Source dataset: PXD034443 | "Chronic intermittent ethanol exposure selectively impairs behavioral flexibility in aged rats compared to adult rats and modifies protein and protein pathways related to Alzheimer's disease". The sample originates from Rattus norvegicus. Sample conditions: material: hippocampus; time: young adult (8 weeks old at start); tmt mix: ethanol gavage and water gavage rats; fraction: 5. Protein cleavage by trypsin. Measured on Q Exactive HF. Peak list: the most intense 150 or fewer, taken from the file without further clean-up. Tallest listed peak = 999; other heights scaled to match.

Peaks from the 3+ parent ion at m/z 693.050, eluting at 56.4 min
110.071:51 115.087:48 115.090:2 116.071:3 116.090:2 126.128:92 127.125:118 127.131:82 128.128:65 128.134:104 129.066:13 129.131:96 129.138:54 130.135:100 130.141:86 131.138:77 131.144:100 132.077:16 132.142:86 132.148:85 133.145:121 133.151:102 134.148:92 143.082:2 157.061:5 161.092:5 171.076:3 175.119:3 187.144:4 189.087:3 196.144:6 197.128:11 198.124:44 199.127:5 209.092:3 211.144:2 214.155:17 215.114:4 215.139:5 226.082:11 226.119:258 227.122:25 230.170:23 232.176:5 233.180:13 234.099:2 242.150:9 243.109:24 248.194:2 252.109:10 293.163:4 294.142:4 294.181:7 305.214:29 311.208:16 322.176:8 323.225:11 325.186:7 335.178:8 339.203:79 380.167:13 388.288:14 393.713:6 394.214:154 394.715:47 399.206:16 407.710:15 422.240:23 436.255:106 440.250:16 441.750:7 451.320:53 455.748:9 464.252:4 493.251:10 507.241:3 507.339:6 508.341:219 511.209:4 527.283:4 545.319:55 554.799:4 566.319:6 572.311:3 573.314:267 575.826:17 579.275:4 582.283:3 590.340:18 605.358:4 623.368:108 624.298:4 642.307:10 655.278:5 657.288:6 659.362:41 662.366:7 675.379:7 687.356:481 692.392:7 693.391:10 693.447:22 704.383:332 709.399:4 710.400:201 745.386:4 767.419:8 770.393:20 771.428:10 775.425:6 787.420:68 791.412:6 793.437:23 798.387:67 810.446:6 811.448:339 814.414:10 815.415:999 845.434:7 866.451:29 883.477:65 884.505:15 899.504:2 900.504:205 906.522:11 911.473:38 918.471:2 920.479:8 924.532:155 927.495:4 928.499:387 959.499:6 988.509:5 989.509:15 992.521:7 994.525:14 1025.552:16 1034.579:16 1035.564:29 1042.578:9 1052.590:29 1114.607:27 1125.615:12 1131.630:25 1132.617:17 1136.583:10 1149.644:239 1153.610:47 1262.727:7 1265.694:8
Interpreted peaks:
y1	451.32
y2	508.34
y3	623.37
y4	710.40
y5	811.45
y6	924.53
y7	1052.59
y8	1149.64
y9	1262.73
b1	436.26
b2	573.31
b3	687.36
b4	815.42
b5	928.50
b6	1025.55
b7	1153.61
y3-18	605.36
y4-18	692.39
y5-18	793.44
y6-18	906.52
y7-18	1034.58
y7-17	1035.56
y8-18	1131.63
y8-17	1132.62
y8-18^2	566.32
b3-18^2	335.18
b4-17	798.39
b4-18^2	399.21
b5-17	911.47
b5-18^2	455.75
b7-17	1136.58
a2	545.32
a3	659.36
a4	787.42
a5	900.50
a7	1125.62
int TS-28	161.09
int TS-18	171.08
int IT-28	187.14
int TS	189.09
int IT-18	197.13
int PQ-28	198.12
int IP	211.14
int QI-28	214.16
int NQ-28	215.11
int IT	215.14
int PQ	226.12
int QI	242.15
int NQ	243.11
int HN	252.11
int QIP	339.20
int HNQ	380.17
int PQIT	440.25
int HNQI	493.25
int PQITS	527.28
int PQITSD	642.31
Imm-H	110.07
tag ion	305.21
reporter ion	126.13
reporter ion	127.13
reporter ion	127.13
reporter ion	128.13
reporter ion	128.13
reporter ion	129.13
reporter ion	129.14
reporter ion	130.14
reporter ion	130.14
reporter ion	131.14
reporter ion	131.14
reporter ion	132.14
reporter ion	132.15
reporter ion	133.15
reporter ion	133.15
reporter ion	134.15
int PQ-28 isotope	199.13
int PQ isotope	227.12
Candidate: [+304.2071]-MHNQIPQITSDGK[+304.2071]
Match confidence: 99%
Matched intensity: 84%; Cleavages seen: 12 of 12; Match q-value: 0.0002; Source protein: ATP-dependent RNA helicase DDX1 (Ddx1, Q641Y8); Position in protein: 387-399; Protein's organism: Rattus norvegicus; Measured neutral mass: 2076.128 Da; Order taken from the database: none